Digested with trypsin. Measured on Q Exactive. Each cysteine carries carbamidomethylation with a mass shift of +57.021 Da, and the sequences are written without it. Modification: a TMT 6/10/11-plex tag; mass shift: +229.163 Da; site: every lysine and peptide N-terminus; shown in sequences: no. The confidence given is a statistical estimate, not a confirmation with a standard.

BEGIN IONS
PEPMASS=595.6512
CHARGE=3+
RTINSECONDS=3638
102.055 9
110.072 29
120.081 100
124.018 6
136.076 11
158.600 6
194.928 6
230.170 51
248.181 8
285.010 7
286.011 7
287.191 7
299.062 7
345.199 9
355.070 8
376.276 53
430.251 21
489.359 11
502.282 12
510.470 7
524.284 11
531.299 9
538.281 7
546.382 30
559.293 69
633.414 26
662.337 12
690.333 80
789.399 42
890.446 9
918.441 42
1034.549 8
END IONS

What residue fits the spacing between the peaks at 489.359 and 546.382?
gap=57.023; residue=glycine (G); residue mass=57.021

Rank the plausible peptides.
AEEMVEFSSGLK
ID confidence: 99%

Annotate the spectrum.
mz,ion
120.081,Imm-F
690.333,b4
559.293,b3
376.276,y1
230.170,whole tag
789.399,b5
918.441,b6
546.382,y3
633.414,y4
430.251,b2
662.337,a4
489.359,y2
531.299,a3
102.055,Imm-E
890.446,a6

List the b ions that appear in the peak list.
b2, b3, b4, b5 and b6.

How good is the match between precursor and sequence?
Since the calculated m/z is 595.6550, the error works out to -6.4 ppm.